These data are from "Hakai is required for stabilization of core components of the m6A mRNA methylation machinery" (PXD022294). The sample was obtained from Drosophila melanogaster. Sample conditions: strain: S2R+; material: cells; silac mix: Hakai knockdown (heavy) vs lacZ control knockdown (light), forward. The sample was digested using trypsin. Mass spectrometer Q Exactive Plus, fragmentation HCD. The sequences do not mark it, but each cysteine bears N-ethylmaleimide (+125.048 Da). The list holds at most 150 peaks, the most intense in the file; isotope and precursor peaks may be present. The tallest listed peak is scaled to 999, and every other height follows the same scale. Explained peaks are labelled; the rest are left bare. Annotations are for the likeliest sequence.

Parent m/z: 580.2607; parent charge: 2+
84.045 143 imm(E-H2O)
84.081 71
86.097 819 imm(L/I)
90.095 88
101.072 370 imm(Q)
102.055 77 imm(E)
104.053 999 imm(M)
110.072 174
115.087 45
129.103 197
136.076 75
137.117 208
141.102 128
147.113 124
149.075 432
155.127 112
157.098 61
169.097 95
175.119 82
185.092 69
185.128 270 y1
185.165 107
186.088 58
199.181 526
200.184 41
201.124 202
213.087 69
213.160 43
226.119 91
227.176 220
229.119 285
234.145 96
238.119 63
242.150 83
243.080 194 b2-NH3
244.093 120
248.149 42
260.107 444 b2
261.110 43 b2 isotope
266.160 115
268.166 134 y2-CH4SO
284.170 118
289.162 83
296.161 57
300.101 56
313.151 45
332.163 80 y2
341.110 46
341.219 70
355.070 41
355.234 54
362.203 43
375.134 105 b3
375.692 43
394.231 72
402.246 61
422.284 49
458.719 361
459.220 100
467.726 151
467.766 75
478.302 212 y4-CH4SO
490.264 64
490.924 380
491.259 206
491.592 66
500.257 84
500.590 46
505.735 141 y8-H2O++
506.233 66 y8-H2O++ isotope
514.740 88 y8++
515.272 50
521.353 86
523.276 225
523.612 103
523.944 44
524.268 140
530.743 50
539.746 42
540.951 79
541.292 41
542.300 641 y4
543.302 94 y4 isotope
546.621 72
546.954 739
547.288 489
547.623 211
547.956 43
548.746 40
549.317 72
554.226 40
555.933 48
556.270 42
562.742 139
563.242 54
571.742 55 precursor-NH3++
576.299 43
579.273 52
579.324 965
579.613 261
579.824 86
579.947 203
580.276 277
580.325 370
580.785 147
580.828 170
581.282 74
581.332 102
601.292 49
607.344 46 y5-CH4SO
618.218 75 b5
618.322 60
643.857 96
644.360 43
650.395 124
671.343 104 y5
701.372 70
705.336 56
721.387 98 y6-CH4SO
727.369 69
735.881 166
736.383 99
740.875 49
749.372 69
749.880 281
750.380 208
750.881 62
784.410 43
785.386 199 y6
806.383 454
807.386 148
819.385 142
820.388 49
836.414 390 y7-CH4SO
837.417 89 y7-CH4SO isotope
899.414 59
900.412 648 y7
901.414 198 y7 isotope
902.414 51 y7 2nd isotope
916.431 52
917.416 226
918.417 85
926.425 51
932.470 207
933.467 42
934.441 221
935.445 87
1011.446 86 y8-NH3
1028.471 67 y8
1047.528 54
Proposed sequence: MQDNEPLM(+15.99)R(+10.01), very strong
Share of listed intensity explained: 31%; Protein match: Signal recognition particle receptor subunit alpha homolog (SrpRalpha, Q9U5L1); Position in protein: 502-510; Organism: Drosophila melanogaster; Measured neutral mass: 1158.507 Da